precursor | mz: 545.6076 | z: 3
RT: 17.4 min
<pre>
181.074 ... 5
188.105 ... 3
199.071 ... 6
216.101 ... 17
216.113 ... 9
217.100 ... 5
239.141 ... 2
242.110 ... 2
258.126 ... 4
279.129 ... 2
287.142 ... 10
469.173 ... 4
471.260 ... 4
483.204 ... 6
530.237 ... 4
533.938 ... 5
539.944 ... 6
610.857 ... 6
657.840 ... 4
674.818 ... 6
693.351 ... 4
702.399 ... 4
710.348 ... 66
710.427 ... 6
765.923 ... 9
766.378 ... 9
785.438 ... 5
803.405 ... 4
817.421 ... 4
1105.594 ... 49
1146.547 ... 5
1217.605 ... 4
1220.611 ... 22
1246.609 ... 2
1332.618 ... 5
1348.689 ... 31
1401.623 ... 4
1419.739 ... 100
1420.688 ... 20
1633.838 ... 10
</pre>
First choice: SQAQDFRQQGTNVR
Confidence: highly likely
Mods: none | Chemical formula: C66H107N25O24 | Theoretical neutral mass: 1633.7921 Da | Mass error: +5.4 ppm | Cleavages seen: 5 of 13 | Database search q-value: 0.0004 | Measured neutral mass: 1633.801 Da | Stretches of unproven order: S1-Q2, F6-G10, T11-R14
Peak assignments:
188.105: a2
199.071: b2-NH3
216.101: b2
217.100: b2 isotope
287.142: b3
471.260: y4-H2O
530.237: b5
539.944: p-NH3+++
674.818: y11++
710.348: y12++
1105.594: y9
1146.547: b10
1220.611: y10
1348.689: y11
1419.739: y12

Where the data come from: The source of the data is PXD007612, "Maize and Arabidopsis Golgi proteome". Species listed for the study: Arabidopsis thaliana and Zea mays. The study compares the proteomes of ER and Golgi membranes isolated by flotation centrifugation from etiolated maize coleoptiles and young Arabidopsis leaves, focusing on cell wall synthesis enzymes. Maize Golgi membranes were further separated by free-flow electrophoresis into fractions to examine how the proteins are distributed across them. Peptides were produced with trypsin as the protease. Source instrument: TripleTOF 5600.